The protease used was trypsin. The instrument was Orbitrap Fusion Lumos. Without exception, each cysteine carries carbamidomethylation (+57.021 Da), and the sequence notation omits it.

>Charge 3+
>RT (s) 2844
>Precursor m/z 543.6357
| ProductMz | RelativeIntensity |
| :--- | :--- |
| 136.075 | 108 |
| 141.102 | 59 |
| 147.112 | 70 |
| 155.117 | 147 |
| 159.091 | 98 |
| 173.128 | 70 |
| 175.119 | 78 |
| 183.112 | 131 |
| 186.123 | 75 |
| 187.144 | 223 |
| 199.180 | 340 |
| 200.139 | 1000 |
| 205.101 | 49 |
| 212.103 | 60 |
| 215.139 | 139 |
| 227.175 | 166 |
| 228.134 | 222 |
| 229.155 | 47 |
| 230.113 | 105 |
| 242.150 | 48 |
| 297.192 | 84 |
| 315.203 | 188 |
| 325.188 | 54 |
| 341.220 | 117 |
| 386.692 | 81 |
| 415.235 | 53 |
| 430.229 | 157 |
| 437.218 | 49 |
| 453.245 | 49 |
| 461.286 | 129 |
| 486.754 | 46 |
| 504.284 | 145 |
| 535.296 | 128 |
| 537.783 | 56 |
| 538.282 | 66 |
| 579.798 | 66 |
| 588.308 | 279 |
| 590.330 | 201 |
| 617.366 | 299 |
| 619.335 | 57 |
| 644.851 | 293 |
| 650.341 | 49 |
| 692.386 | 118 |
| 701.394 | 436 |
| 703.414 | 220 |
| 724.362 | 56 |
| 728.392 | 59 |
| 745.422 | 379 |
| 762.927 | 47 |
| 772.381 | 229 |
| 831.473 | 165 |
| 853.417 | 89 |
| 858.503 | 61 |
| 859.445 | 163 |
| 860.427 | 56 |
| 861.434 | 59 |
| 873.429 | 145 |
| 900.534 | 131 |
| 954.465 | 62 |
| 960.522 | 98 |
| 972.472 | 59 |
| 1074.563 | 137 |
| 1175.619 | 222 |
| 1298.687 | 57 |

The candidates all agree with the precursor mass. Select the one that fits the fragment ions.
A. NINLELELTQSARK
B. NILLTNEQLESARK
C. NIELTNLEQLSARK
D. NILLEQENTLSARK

The answer is NILLTNEQLESARK, option B. Ion types: b and y; matched: 4 for A, 14 for B, 5 for C and 8 for D.

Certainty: 99%
Fragment annotation: 147.112 is y1 +K, 461.286 is y4 +SAR, 590.330 is y5 +E, 703.414 is y6 +L, 831.473 is y7 +Q, 960.522 is y8 +E, 1074.563 is y9 +N, 537.783 is y9 2+, 1175.619 is y10 +T, 588.308 is y10 2+, 644.851 is y11 2+ +L, 701.394 is y12 2+ +L, 228.134 is b2 +NI, 341.220 is b3 +L, 579.798 is y10-NH3 2+, 692.386 is y12-H2O 2+, 200.139 is a2, 187.144 is internal LT-CO, 199.180 is internal IL-CO, 215.139 is internal LT, 227.175 is internal IL, 242.150 is internal QL, 538.282 is y9 2+ 13C
Probably mixed in: AGTLQLTVER (2+, m/z 544.31): 175.119 is y1, 230.113 is b3, 504.284 is y4, 617.366 is y5, 745.422 is y6